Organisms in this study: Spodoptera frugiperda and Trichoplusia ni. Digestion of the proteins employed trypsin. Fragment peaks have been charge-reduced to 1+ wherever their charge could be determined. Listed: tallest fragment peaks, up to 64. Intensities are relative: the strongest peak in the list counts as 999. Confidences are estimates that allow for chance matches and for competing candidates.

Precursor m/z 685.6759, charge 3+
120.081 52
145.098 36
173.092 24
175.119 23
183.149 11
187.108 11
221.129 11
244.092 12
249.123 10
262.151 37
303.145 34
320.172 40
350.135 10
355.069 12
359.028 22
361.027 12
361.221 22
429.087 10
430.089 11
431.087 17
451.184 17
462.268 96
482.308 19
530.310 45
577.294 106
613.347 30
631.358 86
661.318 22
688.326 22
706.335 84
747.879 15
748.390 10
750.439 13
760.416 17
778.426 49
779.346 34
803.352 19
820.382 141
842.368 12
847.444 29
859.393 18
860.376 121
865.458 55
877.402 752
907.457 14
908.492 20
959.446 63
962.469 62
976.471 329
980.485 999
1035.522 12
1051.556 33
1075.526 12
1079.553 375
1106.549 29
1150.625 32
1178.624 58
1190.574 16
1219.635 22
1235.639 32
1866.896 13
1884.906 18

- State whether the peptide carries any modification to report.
  No modifications to list.

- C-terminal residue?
  That is arginine (R).

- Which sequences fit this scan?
  YRPITFSDVVGNEDTVSR (0.99)

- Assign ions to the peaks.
  120.081 -> imm. F, 175.119 -> y1, 187.108 -> int(VS), 221.129 -> int(TF-CO), 244.092 -> int(NE), 249.123 -> int(TF), 262.151 -> y2, 303.145 -> b2-NH3, 320.172 -> b2, 350.135 -> int(FSD), 361.221 -> y3, 451.184 -> int(TFSD), 462.268 -> y4, 530.310 -> b4, 577.294 -> y5, 613.347 -> b5-H2O, 631.358 -> b5, 661.318 -> int(PITFSD), 688.326 -> y6-H2O, 706.335 -> y6, 760.416 -> b6-H2O, 778.426 -> b6, 803.352 -> y7-NH3, 820.382 -> y7, 847.444 -> b7-H2O, 859.393 -> y8-H2O, 860.376 -> y8-NH3, 865.458 -> b7, 877.402 -> y8, 959.446 -> y9-NH3, 962.469 -> b8-H2O, 976.471 -> y9, 980.485 -> b8, 1051.556 -> a9, 1079.553 -> b9, 1150.625 -> a10, 1178.624 -> b10, 1190.574 -> y11, 1235.639 -> b11

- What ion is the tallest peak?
  The ion observed at m/z 980.485 is b8. It represents the first 8 residues (YRPITFSD), charge 1+.

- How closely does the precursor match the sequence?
  The error is -0.5 ppm, given a calculated m/z of 685.6762.

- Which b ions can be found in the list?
  b2, b4, b5, b6, b7, b8, b9, b10 and b11.

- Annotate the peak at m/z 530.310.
  The ion observed at m/z 530.310 is b4. It represents the first 4 residues (YRPI), charge 1+.